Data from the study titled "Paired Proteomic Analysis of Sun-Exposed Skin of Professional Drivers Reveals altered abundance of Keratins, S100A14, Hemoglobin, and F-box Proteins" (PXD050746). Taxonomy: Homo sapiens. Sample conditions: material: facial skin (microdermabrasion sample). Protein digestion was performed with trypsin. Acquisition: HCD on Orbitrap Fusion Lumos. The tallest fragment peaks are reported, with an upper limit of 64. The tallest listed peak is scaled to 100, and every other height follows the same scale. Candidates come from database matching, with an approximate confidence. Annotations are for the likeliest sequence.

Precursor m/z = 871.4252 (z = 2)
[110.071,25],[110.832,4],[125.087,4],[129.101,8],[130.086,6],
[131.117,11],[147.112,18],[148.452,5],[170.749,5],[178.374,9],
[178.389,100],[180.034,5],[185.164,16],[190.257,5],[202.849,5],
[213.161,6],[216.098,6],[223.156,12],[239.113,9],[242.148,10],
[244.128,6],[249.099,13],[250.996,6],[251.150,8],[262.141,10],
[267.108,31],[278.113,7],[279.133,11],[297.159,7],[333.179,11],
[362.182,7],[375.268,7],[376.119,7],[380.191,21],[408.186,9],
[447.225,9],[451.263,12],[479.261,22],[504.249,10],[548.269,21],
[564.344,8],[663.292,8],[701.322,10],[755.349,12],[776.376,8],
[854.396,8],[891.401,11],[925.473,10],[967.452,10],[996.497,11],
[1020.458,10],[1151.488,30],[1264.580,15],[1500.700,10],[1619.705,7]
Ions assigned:
y1-H2O 129.10
y1-NH3 130.09
y1 147.11
b2 242.15
y6 755.35
y8 925.47
y9 996.50
b12 1264.58
y14 1500.70
Call: LQGSSC[Carbamidomethyl]IAGIYNETTK
Match confidence: 90%
Other candidates: none
PTMs: carbamidomethylation on C6
Calculated mass: 1740.8352 Da
Matched intensity: 15%
Cleavages seen: 6 of 15
Neutral mass: 1740.836 Da
Termini: one end was not made by the enzyme
Order not fixed by the main ion series: L1-Q2, G3-I7, G9-I10, Y11-N12, E13-T15